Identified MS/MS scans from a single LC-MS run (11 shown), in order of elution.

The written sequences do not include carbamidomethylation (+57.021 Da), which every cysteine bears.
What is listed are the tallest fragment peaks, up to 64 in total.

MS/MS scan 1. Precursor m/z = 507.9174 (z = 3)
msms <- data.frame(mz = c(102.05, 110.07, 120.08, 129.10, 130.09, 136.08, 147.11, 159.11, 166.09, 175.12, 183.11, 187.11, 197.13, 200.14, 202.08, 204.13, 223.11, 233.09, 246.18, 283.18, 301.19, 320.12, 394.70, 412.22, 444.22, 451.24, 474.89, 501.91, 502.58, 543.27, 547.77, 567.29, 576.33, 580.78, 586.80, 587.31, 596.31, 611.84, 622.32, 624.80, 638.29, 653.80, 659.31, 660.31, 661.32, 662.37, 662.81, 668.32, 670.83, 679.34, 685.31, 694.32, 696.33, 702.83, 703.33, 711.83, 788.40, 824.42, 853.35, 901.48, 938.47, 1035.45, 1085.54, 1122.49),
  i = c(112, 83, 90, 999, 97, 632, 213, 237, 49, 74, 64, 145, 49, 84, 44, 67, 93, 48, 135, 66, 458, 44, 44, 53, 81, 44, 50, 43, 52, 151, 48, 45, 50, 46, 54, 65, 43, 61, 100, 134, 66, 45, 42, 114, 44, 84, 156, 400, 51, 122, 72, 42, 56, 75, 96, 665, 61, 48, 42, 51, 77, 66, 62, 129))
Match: VSSYFNKEHEPGK
Est. probability: 0.99
Mods: none; Chemical formula: C68H100N18O22; Calculated mass: 1520.7260 Da; Error: +2.9 ppm; Source protein: UvrABC system protein C (uvrC, A0A412Y1C8); Neutral mass: 1520.730 Da
Peak labels: y(1) (147.11), y(2) (204.13), y(3) (301.19), y(5) (567.29), y(6) (696.33), y(7) (824.42), y(8) (938.47), y(9) (1085.54), y(9)²⁺ (543.27), y(10)²⁺ (624.80), y(11)²⁺ (668.32), y(12)²⁺ (711.83), y(12)³⁺ (474.89), b(2) (187.11), y(1)-H2O (129.10), y(1)-NH3 (130.09), y(3)-H2O (283.18), y(4)-H2O (412.22), y(11)-H2O²⁺ (659.31), y(12)-H2O²⁺ (702.83), a(2) (159.11), p-H2O³⁺ (501.91), immonium E (102.05), immonium H (110.07), immonium F (120.08), immonium Y (136.08), y(12)-H2O²⁺ M+1 (703.33)

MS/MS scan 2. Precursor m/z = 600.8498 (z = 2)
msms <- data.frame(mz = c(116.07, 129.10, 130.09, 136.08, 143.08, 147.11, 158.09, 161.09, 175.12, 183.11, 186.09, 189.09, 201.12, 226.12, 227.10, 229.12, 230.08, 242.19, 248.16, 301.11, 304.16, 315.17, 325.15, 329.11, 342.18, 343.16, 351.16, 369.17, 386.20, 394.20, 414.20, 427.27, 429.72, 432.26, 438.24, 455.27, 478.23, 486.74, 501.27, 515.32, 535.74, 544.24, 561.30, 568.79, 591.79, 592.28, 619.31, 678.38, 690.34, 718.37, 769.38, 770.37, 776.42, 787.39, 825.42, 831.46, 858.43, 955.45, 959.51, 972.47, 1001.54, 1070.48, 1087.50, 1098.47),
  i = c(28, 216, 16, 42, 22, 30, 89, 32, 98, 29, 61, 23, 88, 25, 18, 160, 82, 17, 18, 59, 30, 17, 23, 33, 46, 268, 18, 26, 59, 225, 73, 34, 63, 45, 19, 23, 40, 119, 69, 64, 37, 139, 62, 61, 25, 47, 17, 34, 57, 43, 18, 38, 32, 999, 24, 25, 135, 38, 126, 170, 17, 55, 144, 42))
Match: IKGAIVVDTER
Est. probability: 0.90
Mods: none; Chemical formula: C52H93N15O17; Calculated mass: 1199.6874 Da; Error: -1.9 ppm; Neutral mass: 1199.685 Da
Peak labels: y(1) (175.12), y(2) (304.16), y(5) (619.31), y(6) (718.37), y(7) (831.46), y(9) (959.51), b(2) (242.19), y(1)-NH3 (158.09)

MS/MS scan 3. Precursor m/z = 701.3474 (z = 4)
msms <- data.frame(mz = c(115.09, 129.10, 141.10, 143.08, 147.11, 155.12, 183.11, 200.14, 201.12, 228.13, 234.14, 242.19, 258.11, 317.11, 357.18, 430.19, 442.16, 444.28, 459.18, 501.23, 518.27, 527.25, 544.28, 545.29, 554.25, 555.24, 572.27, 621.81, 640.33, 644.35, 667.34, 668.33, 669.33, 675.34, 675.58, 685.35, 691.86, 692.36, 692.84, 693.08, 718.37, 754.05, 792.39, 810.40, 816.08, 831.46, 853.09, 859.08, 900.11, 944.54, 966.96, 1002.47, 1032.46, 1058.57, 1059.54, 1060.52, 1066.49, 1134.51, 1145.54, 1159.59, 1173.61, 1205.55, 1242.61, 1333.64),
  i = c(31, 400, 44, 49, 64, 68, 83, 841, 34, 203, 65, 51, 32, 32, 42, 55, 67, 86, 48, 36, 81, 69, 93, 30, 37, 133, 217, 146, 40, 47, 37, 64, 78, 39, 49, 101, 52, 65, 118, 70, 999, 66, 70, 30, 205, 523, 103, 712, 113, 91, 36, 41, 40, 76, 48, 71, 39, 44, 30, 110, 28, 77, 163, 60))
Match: NIEADTSMRETIAKPSGNNSNQPLSK
Est. probability: 0.90
Mods: none; Chemical formula: C114H192N36O44S; Calculated mass: 2801.3614 Da; Error: -0.3 ppm; Source protein: Flotillin-like protein FloA (floA, A0AB37MAW9); Neutral mass: 2801.360 Da
Peak labels: y(1) (147.11), y(2) (234.14), y(4) (444.28), y(12) (1242.61), y(12)²⁺ (621.81), y(21)³⁺ (754.05), y(22)³⁺ (792.39), y(23)³⁺ (816.08), y(24)³⁺ (859.08), b(2) (228.13), b(3) (357.18), y(1)-H2O (129.10), a(2) (200.14)

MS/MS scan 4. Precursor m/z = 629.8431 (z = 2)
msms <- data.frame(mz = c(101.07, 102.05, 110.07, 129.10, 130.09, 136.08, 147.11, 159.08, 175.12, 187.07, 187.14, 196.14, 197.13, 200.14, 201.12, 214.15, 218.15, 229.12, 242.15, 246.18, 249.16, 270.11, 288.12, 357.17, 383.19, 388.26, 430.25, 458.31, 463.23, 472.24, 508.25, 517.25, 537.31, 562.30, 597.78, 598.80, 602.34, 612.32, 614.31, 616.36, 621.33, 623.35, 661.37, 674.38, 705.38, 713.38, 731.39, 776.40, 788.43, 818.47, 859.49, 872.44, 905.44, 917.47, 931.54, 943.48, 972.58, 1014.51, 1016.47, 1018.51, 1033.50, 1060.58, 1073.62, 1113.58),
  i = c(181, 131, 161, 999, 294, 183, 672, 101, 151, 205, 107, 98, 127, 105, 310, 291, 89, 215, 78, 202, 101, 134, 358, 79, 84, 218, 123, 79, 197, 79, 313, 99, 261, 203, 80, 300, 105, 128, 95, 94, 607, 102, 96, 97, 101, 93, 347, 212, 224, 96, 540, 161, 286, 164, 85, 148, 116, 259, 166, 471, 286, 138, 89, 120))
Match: KVDNWIDAAVK
Est. probability: 0.90
Mods: none; Chemical formula: C57H91N15O17; Calculated mass: 1257.6717 Da; Error: -0.1 ppm; Neutral mass: 1257.672 Da
Peak labels: y(1) (147.11), y(2) (246.18), y(4) (388.26), y(6) (616.36), y(1)-H2O (129.10), y(1)-NH3 (130.09), y(9)-NH3 (1014.51), y(10)-NH3 (1113.58), b(8)-NH3²⁺ (463.23), p-NH3²⁺ (621.33), int AAV (242.15), int DAAV (357.17)

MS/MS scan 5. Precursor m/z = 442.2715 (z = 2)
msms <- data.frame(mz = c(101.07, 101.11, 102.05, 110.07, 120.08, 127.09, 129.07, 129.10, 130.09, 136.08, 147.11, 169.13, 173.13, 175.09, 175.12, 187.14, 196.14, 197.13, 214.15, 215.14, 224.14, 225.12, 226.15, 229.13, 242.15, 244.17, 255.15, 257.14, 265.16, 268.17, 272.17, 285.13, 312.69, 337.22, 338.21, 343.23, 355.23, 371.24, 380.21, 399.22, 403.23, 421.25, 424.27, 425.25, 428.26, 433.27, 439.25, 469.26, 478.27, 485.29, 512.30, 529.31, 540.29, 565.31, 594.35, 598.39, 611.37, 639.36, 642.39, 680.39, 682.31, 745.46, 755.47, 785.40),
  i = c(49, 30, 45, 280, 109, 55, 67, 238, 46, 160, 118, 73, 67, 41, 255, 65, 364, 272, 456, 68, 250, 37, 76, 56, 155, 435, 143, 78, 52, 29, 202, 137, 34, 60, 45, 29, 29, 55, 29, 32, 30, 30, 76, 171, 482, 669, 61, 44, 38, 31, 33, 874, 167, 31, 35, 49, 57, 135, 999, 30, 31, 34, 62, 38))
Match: QIITGVPR
Est. probability: 0.99
Mods: none; Chemical formula: C39H70N12O11; Calculated mass: 882.5287 Da; Error: -0.3 ppm; Neutral mass: 882.528 Da
Peak labels: y(1) (175.12), y(2) (272.17), y(3) (371.24), y(4) (428.26), y(5) (529.31), y(5)²⁺ (265.16), y(6) (642.39), y(7) (755.47), b(2) (242.15), b(3) (355.23), y(2)-NH3 (255.15), y(6)-H2O²⁺ (312.69), b(2)-H2O (224.14), b(2)-NH3 (225.12), b(3)-H2O (337.22), b(3)-NH3 (338.21), b(4)-NH3 (439.25), b(6)-H2O (594.35), a(1) (101.07), a(2) (214.15), p-H2O²⁺ (433.27), int VP-CO (169.13), int IT-CO (187.14), int VP (197.13), int IT (215.14)
Probably mixed in: HFLAAVPK, 2+, precursor 441.76. Ions: y(1) (147.11), y(2) (244.17), b(2) (285.13), b(4) (469.26), b(5) (540.29), y(6) (598.39), b(6) (639.36), y(7) (745.46)

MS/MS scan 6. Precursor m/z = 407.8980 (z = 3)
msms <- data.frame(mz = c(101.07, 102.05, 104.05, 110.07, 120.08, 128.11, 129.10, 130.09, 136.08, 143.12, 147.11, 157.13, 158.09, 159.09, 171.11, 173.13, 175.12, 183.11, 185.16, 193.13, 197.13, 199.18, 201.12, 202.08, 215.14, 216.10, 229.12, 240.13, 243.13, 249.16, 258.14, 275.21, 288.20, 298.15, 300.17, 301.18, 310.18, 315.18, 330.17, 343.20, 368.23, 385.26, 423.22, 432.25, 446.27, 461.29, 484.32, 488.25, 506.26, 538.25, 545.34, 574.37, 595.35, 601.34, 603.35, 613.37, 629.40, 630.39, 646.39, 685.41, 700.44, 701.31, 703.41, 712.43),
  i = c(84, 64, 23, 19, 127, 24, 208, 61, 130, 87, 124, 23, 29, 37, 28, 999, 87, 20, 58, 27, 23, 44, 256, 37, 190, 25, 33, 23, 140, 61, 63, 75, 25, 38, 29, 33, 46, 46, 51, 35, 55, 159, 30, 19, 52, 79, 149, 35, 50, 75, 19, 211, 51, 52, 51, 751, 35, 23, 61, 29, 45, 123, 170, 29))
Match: KETFLSQLQK
Est. probability: 0.90
Mods: none; Chemical formula: C55H92N14O17; Calculated mass: 1220.6765 Da; Error: -3.5 ppm; Neutral mass: 1220.672 Da
Peak labels: y(1) (147.11), y(5) (603.35), y(7)²⁺ (432.25), b(2) (258.14), b(4) (506.26), b(5)²⁺ (310.18), y(1)-H2O (129.10), y(1)-NH3 (130.09), b(2)-H2O (240.13), b(4)-H2O (488.25), immonium Q (101.07), immonium E (102.05), immonium F (120.08)
Probably mixed in: TVEVPLR, 2+, precursor 407.24. Ions: y(1) (175.12), b(2) (201.12), y(2) (288.20), b(3) (330.17), y(3) (385.26), y(4) (484.32), y(5) (613.37), y(6) (712.43)

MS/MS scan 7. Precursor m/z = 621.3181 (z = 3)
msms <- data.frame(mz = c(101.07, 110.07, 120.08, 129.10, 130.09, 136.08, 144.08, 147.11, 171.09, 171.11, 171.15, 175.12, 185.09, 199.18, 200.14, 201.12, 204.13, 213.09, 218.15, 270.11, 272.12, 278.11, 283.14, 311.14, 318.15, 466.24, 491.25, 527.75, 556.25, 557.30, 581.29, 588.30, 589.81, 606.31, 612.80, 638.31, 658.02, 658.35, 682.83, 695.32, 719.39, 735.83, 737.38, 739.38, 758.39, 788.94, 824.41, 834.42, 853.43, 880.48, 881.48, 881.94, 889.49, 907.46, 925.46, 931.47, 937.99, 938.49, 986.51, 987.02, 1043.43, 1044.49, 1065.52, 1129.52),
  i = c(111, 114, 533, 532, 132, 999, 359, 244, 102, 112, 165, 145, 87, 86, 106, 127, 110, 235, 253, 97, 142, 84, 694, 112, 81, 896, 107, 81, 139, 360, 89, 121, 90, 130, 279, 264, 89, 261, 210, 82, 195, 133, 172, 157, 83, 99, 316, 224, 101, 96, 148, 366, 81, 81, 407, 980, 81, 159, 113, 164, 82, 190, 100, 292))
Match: VGDILHNFEQKYAEAK
Est. probability: 0.99
Mods: none; Chemical formula: C84H128N22O26; Calculated mass: 1860.9370 Da; Error: -2.4 ppm; Source protein: Adenylosuccinate synthetase (purA, A0A412Y5X7); Neutral mass: 1860.932 Da
Peak labels: y(1) (147.11), y(2) (218.15), y(5) (581.29), y(11)²⁺ (682.83), y(12)²⁺ (739.38), y(14)²⁺ (853.43), y(15)²⁺ (881.94), y(15)³⁺ (588.30), b(3) (272.12), b(13)²⁺ (758.39), y(1)-NH3 (130.09), y(2)-H2O (200.14), y(2)-NH3 (201.12), a(2) (129.10), p²⁺ (931.47), immonium Q (101.07), immonium H (110.07), immonium F (120.08), immonium Y (136.08)
Probably mixed in: IGM[Oxidation]TSVFSAEGK, 2+, precursor 621.80. Ions: b(2) (171.11), y(2) (204.13), b(3) (318.15), y(6) (638.31), y(7) (737.38), y(8) (824.41), y(9) (925.46), y(11) (1129.52)

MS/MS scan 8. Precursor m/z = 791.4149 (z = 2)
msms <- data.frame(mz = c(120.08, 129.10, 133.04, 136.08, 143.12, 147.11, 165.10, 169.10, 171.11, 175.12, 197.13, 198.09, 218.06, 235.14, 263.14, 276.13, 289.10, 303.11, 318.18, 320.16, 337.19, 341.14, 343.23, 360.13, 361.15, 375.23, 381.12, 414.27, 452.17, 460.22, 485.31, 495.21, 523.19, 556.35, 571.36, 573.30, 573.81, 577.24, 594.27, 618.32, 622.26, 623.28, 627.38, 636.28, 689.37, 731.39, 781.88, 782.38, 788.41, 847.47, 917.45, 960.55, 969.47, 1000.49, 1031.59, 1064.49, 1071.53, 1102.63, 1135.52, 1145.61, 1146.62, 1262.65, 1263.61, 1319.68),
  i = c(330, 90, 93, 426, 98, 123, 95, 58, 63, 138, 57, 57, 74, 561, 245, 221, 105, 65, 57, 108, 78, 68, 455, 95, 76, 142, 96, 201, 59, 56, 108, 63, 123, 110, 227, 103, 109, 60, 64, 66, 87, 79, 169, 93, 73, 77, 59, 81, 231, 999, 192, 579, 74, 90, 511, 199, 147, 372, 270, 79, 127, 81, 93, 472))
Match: VYGCAALGYAAAAPVK
Est. probability: 0.90
Mods: only the fixed ones; Chemical formula: C72H112N18O20S; Calculated mass: 1580.8021 Da; Error: +8.3 ppm; Neutral mass: 1580.815 Da
Peak labels: y(1) (147.11), y(3) (343.23), y(4) (414.27), y(5) (485.31), y(6) (556.35), y(7) (627.38), y(9) (847.47), y(10) (960.55), y(11) (1031.59), y(12) (1102.63), y(13) (1262.65), y(14) (1319.68), b(2) (263.14), b(3) (320.16), b(6) (622.26), y(1)-H2O (129.10), a(2) (235.14), a(6) (594.27), int AP (169.10), int PV (197.13), int GC (218.06), int GCA (289.10), int CAA (303.11), int GCAA (360.13), int YGC (381.12), immonium C(cam) (133.04), immonium Y (136.08)
Probably mixed in: GIFQAM[Oxidation]EGCPVTVR, 2+, precursor 790.88. Ions: b(2) (171.11), y(1) (175.12), b(3) (318.18), y(3) (375.23), y(5) (571.36), y(6) (731.39), y(7) (788.41), y(8) (917.45), y(9) (1064.49), y(10) (1135.52)

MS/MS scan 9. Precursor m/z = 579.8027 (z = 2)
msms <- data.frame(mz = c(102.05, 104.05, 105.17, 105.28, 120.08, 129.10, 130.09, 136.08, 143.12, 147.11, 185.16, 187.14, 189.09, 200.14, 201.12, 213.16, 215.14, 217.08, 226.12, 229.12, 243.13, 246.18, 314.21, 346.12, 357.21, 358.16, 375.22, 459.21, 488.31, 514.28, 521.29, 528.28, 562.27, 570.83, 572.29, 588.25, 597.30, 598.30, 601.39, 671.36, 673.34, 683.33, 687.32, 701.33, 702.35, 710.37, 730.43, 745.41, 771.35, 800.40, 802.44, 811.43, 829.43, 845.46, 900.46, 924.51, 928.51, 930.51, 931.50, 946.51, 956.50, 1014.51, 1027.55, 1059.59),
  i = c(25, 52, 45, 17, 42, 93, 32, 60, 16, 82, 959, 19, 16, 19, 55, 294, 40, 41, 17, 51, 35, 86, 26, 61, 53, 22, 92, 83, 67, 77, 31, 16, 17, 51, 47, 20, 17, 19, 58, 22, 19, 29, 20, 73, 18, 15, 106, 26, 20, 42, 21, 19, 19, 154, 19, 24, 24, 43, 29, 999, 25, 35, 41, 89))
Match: MPGAWEVLQK
Est. probability: 0.90
Mods: none; Chemical formula: C53H83N13O14S; Calculated mass: 1157.5903 Da; Error: +0.5 ppm; Neutral mass: 1157.591 Da
Peak labels: y(1) (147.11), y(6) (802.44), y(8) (930.51), y(9) (1027.55), y(9)²⁺ (514.28), b(7) (771.35), y(1)-H2O (129.10), y(1)-NH3 (130.09), immonium E (102.05), immonium M (104.05)
Probably mixed in: VITDELIEVK, 2+, precursor 579.83. Ions: b(2) (213.16), y(2) (246.18), b(3) (314.21), y(3) (375.22), y(4) (488.31), y(5) (601.39), b(6) (671.36), y(6) (730.43), y(7) (845.46), y(8) (946.51), y(9) (1059.59)

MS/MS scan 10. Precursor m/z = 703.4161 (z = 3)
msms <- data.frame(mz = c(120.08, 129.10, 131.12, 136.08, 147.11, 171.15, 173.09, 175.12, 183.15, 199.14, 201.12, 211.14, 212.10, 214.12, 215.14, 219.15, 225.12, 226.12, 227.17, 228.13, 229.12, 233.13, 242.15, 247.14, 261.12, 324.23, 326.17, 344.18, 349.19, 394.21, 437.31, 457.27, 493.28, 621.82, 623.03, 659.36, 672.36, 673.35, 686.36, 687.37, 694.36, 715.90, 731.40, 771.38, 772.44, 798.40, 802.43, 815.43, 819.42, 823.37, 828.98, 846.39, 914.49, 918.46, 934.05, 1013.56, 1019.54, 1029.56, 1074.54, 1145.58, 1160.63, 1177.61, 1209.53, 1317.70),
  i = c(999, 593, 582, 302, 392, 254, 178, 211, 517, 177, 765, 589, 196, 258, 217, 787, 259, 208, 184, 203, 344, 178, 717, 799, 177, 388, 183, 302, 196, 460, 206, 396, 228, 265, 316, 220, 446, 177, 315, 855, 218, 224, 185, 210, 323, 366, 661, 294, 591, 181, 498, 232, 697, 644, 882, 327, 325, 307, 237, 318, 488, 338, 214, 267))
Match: LQPIILLNGTNEEKLATLK
Est. probability: 0.90
Mods: none; Chemical formula: C95H166N24O29; Calculated mass: 2107.2253 Da; Error: +0.6 ppm; Source protein: Histidine--tRNA ligase (hisS, A0A3E4KQ39); Neutral mass: 2107.226 Da
Peak labels: y(1) (147.11), y(12) (1317.70), y(12)²⁺ (659.36), y(13)²⁺ (715.90), y(14)²⁺ (772.44), y(15)²⁺ (828.98), y(17)²⁺ (934.05), y(17)³⁺ (623.03), b(2) (242.15), y(1)-H2O (129.10), y(8)-H2O²⁺ (457.27), b(2)-NH3 (225.12)

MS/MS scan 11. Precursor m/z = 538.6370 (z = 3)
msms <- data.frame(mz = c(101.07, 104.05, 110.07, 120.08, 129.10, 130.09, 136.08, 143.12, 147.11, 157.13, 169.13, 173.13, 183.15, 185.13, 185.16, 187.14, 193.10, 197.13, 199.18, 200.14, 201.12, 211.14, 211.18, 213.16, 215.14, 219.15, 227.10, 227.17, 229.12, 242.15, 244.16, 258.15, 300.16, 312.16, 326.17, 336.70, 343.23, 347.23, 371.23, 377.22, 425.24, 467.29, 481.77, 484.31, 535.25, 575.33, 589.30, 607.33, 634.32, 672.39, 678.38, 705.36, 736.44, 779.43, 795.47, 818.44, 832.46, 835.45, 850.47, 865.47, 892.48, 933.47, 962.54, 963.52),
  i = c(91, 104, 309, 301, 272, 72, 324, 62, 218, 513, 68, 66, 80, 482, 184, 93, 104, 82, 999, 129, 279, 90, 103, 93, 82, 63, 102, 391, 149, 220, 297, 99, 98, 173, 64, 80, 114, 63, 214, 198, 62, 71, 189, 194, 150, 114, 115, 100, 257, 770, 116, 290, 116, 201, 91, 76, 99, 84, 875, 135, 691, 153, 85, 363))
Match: ITGVIPVDLAVEQMK picked at isotope +1
Est. probability: 0.90
Mods: none; Chemical formula: C72H125N17O22S; Calculated mass: 1611.8906 Da; Neutral mass: 1612.889 Da (M+1 peak)
Peak labels: y(1) (147.11), y(4) (535.25), y(5) (634.32), y(6) (705.36), y(7) (818.44), y(8) (933.47), b(2) (215.14), b(4) (371.23), b(5) (484.31), b(8) (795.47), y(1)-H2O (129.10), y(1)-NH3 (130.09), b(2)-H2O (197.13), a(2) (187.14), a(3) (244.16), a(4) (343.23), immonium Q (101.07), immonium M (104.05)

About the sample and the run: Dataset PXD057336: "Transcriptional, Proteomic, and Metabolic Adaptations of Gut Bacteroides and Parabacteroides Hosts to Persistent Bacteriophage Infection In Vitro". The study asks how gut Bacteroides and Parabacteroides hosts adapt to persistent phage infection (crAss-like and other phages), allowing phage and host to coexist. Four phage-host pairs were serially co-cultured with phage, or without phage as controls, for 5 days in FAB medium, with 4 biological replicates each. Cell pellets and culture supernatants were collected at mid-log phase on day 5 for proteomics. Peptides were generated by digestion with trypsin. Measured on Orbitrap Exploris 480 (HCD).